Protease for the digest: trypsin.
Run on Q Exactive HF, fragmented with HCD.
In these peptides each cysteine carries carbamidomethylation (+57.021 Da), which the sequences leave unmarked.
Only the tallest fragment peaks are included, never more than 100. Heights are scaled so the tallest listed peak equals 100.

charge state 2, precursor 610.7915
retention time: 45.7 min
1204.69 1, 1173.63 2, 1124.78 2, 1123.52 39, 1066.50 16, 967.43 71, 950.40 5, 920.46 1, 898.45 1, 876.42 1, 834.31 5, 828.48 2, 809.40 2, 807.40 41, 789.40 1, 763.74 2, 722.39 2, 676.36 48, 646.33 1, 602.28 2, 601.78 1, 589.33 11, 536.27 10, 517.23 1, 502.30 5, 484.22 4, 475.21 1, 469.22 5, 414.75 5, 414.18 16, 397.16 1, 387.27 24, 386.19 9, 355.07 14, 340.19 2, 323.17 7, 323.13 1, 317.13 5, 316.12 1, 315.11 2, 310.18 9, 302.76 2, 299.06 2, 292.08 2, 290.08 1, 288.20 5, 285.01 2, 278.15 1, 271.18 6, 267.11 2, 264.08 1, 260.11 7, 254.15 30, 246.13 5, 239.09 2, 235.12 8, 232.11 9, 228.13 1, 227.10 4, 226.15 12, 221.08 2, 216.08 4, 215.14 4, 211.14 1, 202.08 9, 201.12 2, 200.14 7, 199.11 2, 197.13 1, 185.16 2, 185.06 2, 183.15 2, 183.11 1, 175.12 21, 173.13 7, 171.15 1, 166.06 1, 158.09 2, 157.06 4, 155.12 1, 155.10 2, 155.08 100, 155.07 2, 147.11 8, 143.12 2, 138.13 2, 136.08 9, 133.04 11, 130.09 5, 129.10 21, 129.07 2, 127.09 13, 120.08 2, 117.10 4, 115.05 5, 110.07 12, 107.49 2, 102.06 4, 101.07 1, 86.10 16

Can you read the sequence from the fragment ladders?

Precursor m/z = 610.7915, charge = 2+, neutral mass = 1219.568 Da.

The y series goes from the C-terminus, and its starting value is water plus a proton (19.018):
y1 175.12: +156.10 = R
y2 288.20: +113.08 = L/I
y3 387.27: +99.07 = V
y4 502.30: +115.03 = D
y5 589.33: +87.03 = S
y6 676.36: +87.03 = S
y7 807.40: +131.04 = M
y8 967.43: +160.03 = C(+57.02)
y9 1066.50: +99.07 = V
y10 1123.52: +57.02 = G
Delta mass, final y ion to intact peptide (MH+): 97.06 = P

The b series is read from the N-terminus and starts from a proton (1.007):
b2 155.08: +154.07 = a gap that may be G + P (this step gives no order)
b3 254.15: +99.07 = V
b4 414.18: +160.03 = C(+57.02)
b ion 834.31: +420.13 = a stretch that the mass alone does not identify
MH+ - H2O - last b ion: 368.26 = a stretch that the mass alone does not identify

The sequence assigned to this spectrum is PGVCMSSDVLR, and its computed mass is 1219.569 Da. Telling L from I takes more than these masses.

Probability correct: 99%
Explained peaks: 86.10 [imm. L/I] | 127.09 [a2] | 133.04 [imm. C(cam)] | 155.08 [b2] | 158.09 [y1-NH3] | 175.12 [y1] | 226.15 [a3] | 232.11 [internal VC-CO] | 254.15 [b3] | 260.11 [internal VC] | 264.08 [internal CM-CO] | 271.18 [y2-NH3] | 288.20 [y2] | 292.08 [internal CM] | 317.13 [internal GVC] | 386.19 [a4] | 387.27 [y3] | 414.18 [b4] | 475.21 [y8-H2O(2+)] | 484.22 [y8(2+)] | 502.30 [y4] | 589.33 [y5] | 601.78 [parent-H2O(2+)] | 602.28 [parent-NH3(2+)] | 676.36 [y6] | 789.40 [y7-H2O] | 807.40 [y7] | 834.31 [b8] | 950.40 [y8-NH3] | 967.43 [y8] | 1066.50 [y9] | 1123.52 [y10]